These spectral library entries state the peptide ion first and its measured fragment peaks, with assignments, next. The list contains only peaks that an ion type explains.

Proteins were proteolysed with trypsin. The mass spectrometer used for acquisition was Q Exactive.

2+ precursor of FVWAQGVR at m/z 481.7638
- (72.08,45) = immonium V
- (84.04,15) = immonium Q-NH3
- (101.07,15) = immonium Q
- (120.08,100) = immonium F
- (159.09,33) = immonium W
- (175.12,13) = y1
- (219.15,66) = a2
- (247.14,11) = b2
- (331.21,5) = y3
- (350.18,3) = y6-NH3^2
- (459.27,14) = y4
- (530.30,21) = y5
- (716.38,54) = y6
Confidence: 99%

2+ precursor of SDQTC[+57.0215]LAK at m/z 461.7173
- (84.04,15) = immonium Q-NH3
- (84.08,11) = immonium K-NH3
- (86.10,25) = immonium L/I
- (88.04,11) = immonium D
- (101.07,70) = immonium Q
- (129.10,33) = y1-H2O
- (130.09,9) = y1-NH3
- (133.04,10) = immonium C(cam)
- (147.11,56) = y1
- (175.07,100) = a2
- (200.14,8) = y2-H2O
- (203.07,77) = b2
- (218.15,44) = y2
- (331.23,10) = y3
- (360.69,9) = y6^2
- (491.26,12) = y4
- (592.31,56) = y5
- (703.34,39) = y6-NH3
- (720.37,29) = y6
Confidence: 99%

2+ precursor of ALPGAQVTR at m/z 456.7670
- (155.08,19) = int(PG)
- (157.13,41) = a2
- (158.09,3) = y1-NH3
- (175.12,22) = y1
- (185.13,10) = b2
- (201.12,3) = int(VT)
- (226.12,14) = int(PGA)
- (257.13,3) = int(GAQ)
- (276.17,3) = y2
- (354.18,9) = int(PGAQ)
- (364.71,94) = y7^2
- (375.24,12) = y3
- (503.29,16) = y4
- (574.33,28) = y5
- (631.35,100) = y6
- (728.41,63) = y7
Confidence: 99%

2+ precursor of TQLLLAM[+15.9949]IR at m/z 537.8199
- (84.04,4) = immonium Q-NH3
- (86.10,100) = immonium L/I
- (101.07,3) = immonium Q
- (175.12,14) = y1
- (230.11,32) = b2
- (343.20,5) = b3
- (506.27,5) = y4
- (555.36,4) = y5-CH4SO
- (619.36,10) = y5
- (781.53,6) = y7-CH4SO
- (845.53,16) = y7
Confidence: 99%